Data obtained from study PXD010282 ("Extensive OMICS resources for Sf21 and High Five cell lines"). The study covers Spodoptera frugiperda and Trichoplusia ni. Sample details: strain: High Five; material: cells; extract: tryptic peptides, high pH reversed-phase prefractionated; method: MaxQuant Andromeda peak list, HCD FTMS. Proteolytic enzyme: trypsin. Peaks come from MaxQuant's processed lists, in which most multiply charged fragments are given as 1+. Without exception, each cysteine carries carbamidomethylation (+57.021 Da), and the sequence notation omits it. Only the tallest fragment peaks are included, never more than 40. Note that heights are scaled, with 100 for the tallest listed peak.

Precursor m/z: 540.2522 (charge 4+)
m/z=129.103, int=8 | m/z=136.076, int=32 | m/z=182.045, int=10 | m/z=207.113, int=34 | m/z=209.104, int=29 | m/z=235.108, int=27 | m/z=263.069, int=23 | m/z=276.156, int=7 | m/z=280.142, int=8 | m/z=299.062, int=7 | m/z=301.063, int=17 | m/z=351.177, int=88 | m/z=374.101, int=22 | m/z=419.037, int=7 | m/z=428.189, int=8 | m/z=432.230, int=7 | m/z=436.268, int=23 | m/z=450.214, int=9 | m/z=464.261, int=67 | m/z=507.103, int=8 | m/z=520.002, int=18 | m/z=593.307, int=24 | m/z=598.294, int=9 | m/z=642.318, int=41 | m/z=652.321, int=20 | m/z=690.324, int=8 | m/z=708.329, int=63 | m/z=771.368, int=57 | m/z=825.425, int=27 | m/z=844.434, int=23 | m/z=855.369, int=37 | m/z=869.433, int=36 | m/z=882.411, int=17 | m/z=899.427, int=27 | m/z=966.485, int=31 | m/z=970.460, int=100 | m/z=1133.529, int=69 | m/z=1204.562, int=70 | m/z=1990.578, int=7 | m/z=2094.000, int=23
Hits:
1. HAAAIEDM[+15.9949]VAYAQETQHEK (confident, 99%)
Mods: oxidation on M8
Molecular formula: C91H140N26O33S
Precursor error: +0.0 ppm
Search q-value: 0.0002
Protein's organism: Spodoptera frugiperda
Precursor neutral mass: 2156.980 Da
Marked peaks:
m/z=129.103, int=8, label=y_1-18 | m/z=136.076, int=32, label=immonium Y | m/z=182.045, int=10, label=? | m/z=207.113, int=34, label=y_3^2 | m/z=209.104, int=29, label=b_2 | m/z=235.108, int=27, label=internal AY | m/z=263.069, int=23, label=internal DM[+15.9949] | m/z=276.156, int=7, label=y_2 | m/z=280.142, int=8, label=b_3 | m/z=299.062, int=7, label=? | m/z=301.063, int=17, label=? | m/z=351.177, int=88, label=b_4 | m/z=374.101, int=22, label=? | m/z=419.037, int=7, label=? | m/z=428.189, int=8, label=b_8^2 | m/z=432.230, int=7, label=? | m/z=436.268, int=23, label=a_5 | m/z=450.214, int=9, label=y_7^2 | m/z=464.261, int=67, label=b_5 | m/z=507.103, int=8, label=? | m/z=520.002, int=18, label=? | m/z=593.307, int=24, label=b_6 | m/z=598.294, int=9, label=? | m/z=642.318, int=41, label=y_5 | m/z=652.321, int=20, label=y_11^2 | m/z=690.324, int=8, label=b_7-18 | m/z=708.329, int=63, label=b_7 | m/z=771.368, int=57, label=y_6 | m/z=825.425, int=27, label=? | m/z=844.434, int=23, label=? | m/z=855.369, int=37, label=b_8 | m/z=869.433, int=36, label=? | m/z=882.411, int=17, label=y_7-17 | m/z=899.427, int=27, label=y_7 | m/z=966.485, int=31, label=? | m/z=970.460, int=100, label=y_8 | m/z=1133.529, int=69, label=y_9 | m/z=1204.562, int=70, label=y_10 | m/z=1990.578, int=7, label=? | m/z=2094.000, int=23, label=?